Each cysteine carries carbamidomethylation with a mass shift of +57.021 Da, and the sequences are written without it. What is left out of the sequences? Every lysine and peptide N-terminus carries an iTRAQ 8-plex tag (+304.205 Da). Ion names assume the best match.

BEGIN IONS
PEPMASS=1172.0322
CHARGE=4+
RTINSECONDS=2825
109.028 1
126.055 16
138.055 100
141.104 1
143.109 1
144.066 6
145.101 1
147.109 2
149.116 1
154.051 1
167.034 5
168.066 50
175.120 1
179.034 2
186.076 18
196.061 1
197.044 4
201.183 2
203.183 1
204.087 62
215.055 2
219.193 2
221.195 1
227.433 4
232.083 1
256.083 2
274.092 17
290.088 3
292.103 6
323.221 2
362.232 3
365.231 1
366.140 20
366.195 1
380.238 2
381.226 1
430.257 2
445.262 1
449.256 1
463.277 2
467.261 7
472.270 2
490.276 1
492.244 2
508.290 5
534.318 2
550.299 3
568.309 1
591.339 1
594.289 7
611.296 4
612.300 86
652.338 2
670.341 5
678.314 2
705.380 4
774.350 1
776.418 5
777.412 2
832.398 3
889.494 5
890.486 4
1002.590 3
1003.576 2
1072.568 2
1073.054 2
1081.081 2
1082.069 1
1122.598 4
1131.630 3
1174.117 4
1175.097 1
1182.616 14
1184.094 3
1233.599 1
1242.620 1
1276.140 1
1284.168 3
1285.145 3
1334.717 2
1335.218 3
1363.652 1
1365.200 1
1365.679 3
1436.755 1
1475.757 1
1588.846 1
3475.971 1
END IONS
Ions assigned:
ion	m/z
y1 +R	175.120
b1 +G	362.232
b2 +T	463.277
b3 +A	534.318
b4 +G	591.339
b5 +N	705.380
b6 +A	776.418
b7 +L	889.494
b8 +I	1002.590
b9 +E	1131.630
y6-NH3	670.341
y15-NH3++	777.412
b2-H2O	445.262
HexNAc fragment oxonium	138.055
HexNAc fragment oxonium	144.066
HexNAc-2H2O oxonium	168.066
HexNAc-H2O oxonium	186.076
HexNAc oxonium	204.087
HexHexNAc oxonium	366.140
Y0++	1081.081
Y1++	1182.616
Y2++	1284.168
Y3++	1365.200
Rank 1: GTAGNALIEGASQLVGENR with an N-glycan of about 2524 Da, composition not settled (90%)

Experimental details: The sample derives from Capra hircus. Sample details: strain: Anhui white goat; material: ovary; itraq mix: prepubertal and pubertal ovaries. Digest: trypsin. Data acquired on Q Exactive HF.